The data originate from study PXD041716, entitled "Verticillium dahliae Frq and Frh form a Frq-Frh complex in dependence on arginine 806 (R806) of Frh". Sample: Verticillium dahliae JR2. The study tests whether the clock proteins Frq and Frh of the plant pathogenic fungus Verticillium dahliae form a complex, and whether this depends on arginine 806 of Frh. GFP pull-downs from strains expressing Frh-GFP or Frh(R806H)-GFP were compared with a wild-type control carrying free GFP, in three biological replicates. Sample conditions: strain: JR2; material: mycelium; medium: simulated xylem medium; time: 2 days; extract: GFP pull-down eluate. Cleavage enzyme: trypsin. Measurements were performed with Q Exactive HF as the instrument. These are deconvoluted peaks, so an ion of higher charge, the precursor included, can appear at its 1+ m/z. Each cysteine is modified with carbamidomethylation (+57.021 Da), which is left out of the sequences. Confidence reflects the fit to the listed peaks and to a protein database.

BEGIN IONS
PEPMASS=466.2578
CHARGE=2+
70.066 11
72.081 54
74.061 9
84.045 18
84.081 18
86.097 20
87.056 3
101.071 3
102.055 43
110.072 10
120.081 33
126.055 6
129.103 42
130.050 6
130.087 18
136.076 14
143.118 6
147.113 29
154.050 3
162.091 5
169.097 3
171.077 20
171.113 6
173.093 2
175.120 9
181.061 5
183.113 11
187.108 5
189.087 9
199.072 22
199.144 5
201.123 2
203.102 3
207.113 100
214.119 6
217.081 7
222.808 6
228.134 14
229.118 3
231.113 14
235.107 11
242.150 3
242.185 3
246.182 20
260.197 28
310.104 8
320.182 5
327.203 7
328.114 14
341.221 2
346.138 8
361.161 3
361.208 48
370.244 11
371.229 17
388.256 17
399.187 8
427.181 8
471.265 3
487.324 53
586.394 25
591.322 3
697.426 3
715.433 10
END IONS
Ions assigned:
  72.081 imm V
  84.045 imm E-H2O
  84.081 imm K-NH3
  86.097 imm L/I
  101.071 imm Q
  102.055 a1
  129.103 y1-H2O
  130.087 y1-NH3
  147.113 y1
  189.087 a2
  199.072 b2-H2O
  199.144 int(VV)
  201.123 int(EV-CO)
  217.081 b2
  228.134 int(VQ)
  229.118 int(EV)
  242.150 int(QL)
  242.185 y2-H2O
  260.197 y2
  327.203 int(VVQ)
  328.114 b3-H2O
  341.221 int(VQL)
  370.244 y3-H2O
  371.229 y3-NH3
  388.256 y3
  427.181 b4-H2O
  487.324 y4
  586.394 y5
  697.426 y6-H2O
  715.433 y6
Possible peptides:
  ESEVVQLK, 99%
Modifications: none
Calculated mass: 930.5022 Da
Error: -1.2 ppm
Intensity explained: 55%
Bonds covered: 6 of 7
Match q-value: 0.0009
Measured neutral mass: 930.501 Da
Cleavage: one end was not made by the enzyme
Residues whose order the peaks leave open: E1-S2